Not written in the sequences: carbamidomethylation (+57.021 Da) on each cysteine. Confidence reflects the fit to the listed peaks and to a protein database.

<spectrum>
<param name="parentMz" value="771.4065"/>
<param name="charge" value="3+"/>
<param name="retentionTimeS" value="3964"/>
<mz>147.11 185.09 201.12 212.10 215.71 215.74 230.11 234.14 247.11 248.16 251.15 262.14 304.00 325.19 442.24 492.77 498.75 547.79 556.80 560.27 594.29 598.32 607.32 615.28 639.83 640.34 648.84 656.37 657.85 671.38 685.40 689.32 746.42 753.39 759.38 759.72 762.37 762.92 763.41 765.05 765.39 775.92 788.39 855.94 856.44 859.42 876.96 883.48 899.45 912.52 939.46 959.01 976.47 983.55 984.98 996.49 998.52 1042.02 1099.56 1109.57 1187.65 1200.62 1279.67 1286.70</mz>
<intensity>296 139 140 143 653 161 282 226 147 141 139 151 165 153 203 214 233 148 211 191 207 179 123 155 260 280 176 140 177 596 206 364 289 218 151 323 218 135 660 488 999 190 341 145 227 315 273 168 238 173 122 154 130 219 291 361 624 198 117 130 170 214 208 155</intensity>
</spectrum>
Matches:
  IRLEAYHTQTTPLVEYYSK (secure, 99%)
Modifications: none
Chemical formula: C106H162N26O32
Monoisotopic mass: 2311.1848 Da
Error: +5.5 ppm
Matched intensity: 36%
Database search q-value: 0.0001
Residues the ladder does not order: I1-Y6, P12-L13
Fragment ions: 147.11 -> y1, 234.14 -> y2, 560.27 -> y4, 689.32 -> y5, 788.39 -> y6, 998.52 -> y8, 1099.56 -> y9, 1200.62 -> y10, 746.42 -> b6, 883.48 -> b7, 442.24 -> b7(2+), 492.77 -> b8(2+), 556.80 -> b9(2+), 607.32 -> b10(2+), 657.85 -> b11(2+), 762.92 -> b13(2+), 876.96 -> b15(2+), 547.79 -> b9-H2O(2+), 598.32 -> b10-H2O(2+), 648.84 -> b11-H2O(2+), 765.39 -> parent-H2O(3+)

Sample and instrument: The specimen is from Bos taurus. Sample conditions: material: testes parenchyma. Protease for the digest: trypsin. The instrument was Q Exactive, and the fragmentation method was HCD.